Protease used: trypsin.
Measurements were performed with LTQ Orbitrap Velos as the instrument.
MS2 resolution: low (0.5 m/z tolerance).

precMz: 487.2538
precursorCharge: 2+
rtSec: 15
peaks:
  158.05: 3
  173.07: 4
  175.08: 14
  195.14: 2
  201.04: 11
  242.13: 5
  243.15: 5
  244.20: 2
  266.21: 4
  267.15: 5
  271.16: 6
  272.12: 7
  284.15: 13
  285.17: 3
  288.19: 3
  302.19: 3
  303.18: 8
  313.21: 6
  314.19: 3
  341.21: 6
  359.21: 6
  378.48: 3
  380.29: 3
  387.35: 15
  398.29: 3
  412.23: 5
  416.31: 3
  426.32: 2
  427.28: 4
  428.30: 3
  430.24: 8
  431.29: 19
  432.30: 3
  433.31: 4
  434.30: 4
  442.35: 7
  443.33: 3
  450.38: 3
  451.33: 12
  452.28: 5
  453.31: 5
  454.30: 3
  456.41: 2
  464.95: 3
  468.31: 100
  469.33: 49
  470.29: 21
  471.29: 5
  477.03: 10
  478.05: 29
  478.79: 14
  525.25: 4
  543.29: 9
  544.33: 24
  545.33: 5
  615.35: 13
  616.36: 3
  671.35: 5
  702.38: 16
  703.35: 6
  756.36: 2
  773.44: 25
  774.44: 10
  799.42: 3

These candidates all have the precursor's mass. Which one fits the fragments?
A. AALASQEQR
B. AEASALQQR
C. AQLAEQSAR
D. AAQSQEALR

It is B, AEASALQQR.

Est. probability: 99%
Peaks accounted for:
y1-NH3	158.05
a2	173.07
y1	175.08
b2	201.04
b3	272.12
y2	303.18
b4-H2O	341.21
b4	359.21
y7 2+	387.35
b5-H2O	412.23
b5	430.24
y3	431.29
y3 13C	432.30
prec-H2O 2+	478.05
b6-H2O	525.25
b6	543.29
y4	544.33
y4 13C	545.33
y5	615.35
y5 13C	616.36
b7	671.35
y6	702.38
y6 13C	703.35
y7-NH3	756.36
y7	773.44
y7 13C	774.44
b8	799.42